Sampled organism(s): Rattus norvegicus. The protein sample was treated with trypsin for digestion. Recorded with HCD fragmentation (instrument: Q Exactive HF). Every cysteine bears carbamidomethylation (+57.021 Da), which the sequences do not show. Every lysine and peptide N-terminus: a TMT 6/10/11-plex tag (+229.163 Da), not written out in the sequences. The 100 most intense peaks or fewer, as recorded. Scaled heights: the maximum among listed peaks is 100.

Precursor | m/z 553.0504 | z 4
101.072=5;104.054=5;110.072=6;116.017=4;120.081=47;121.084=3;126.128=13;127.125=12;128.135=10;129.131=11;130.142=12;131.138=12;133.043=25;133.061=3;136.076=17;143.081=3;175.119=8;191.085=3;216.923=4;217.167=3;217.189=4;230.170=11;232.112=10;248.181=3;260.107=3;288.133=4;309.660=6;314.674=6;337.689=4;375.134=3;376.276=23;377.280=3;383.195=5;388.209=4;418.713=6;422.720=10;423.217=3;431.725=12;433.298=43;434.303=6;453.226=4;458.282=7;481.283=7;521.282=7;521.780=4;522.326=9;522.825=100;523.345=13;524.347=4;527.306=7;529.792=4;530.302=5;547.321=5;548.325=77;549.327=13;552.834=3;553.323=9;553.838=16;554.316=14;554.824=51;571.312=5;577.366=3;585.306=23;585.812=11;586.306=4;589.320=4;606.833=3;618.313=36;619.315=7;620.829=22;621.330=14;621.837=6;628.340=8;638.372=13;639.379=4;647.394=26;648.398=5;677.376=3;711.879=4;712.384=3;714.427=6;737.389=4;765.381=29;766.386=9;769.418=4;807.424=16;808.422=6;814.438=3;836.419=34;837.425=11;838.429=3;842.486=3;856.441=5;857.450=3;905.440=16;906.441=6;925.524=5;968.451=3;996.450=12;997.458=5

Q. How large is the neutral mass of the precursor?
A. 2208.172 Da, where the mass equals 4 times (m/z − 1.00728).

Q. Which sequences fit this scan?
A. RPTQAEEQALSMDFK (prob. 0.98)

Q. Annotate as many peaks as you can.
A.
y1	376.276
y2	523.345
y3	638.372
y4	769.418
y5	856.441
b7++	521.282
b8++	585.306
b9++	620.829
b10++	677.376
b11-H2O++	711.879
immonium Q	101.072
immonium M	104.054
immonium F	120.081
tag ion	230.170
reporter	126.128
reporter	127.125
reporter	128.135
reporter	129.131
reporter	130.142
reporter	131.138
immonium F 13C	121.084
y1 13C	377.280
b7++ 13C	521.780
y2 13C	524.347
b8++ 13C	585.812
b9++ 13C	621.330
b9++ 13C2	621.837
y3 13C	639.379
b11-H2O++ 13C	712.384
y5 13C	857.450

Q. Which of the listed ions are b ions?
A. b7, b8, b9 and b10.